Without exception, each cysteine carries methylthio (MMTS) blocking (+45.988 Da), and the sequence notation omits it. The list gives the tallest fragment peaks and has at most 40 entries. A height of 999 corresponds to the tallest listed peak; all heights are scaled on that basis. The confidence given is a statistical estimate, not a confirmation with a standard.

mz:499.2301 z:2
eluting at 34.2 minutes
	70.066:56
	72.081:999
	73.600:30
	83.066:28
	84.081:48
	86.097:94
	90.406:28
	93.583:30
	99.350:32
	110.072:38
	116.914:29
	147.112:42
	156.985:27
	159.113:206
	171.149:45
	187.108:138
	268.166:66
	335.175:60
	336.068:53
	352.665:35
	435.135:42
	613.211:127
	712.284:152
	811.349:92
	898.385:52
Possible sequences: {"VSVVCEGMK": "confident, 99%"}
Elemental formula: C40H72N10O13S3; Explained intensity: 81%; Bonds covered: 6 of 8; Protein: LOW QUALITY PROTEIN: apolipophorins-like (LOC103505251, A0A3Q0IJI9); Observed mass: 996.446 Da; Residues the ladder does not order: C5-E6, G7-M8
Assignments:
	70.066:56 "?"
	72.081:999 "imm. V"
	73.600:30 "?"
	83.066:28 "?"
	84.081:48 "imm. K-NH3"
	86.097:94 "?"
	90.406:28 "?"
	93.583:30 "?"
	99.350:32 "?"
	110.072:38 "?"
	116.914:29 "?"
	147.112:42 "y1"
	156.985:27 "?"
	159.113:206 "a2"
	171.149:45 "?"
	187.108:138 "b2"
	268.166:66 "b3-H2O"
	335.175:60 "y3"
	336.068:53 "internal CEG"
	352.665:35 "?"
	435.135:42 "internal VCEG"
	613.211:127 "y5"
	712.284:152 "y6"
	811.349:92 "y7"
	898.385:52 "y8"

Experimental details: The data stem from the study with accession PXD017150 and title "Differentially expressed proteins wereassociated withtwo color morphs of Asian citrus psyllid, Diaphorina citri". Derived from Diaphorina citri. Peptides were produced with trypsin as the protease. The instrument used was Q Exactive.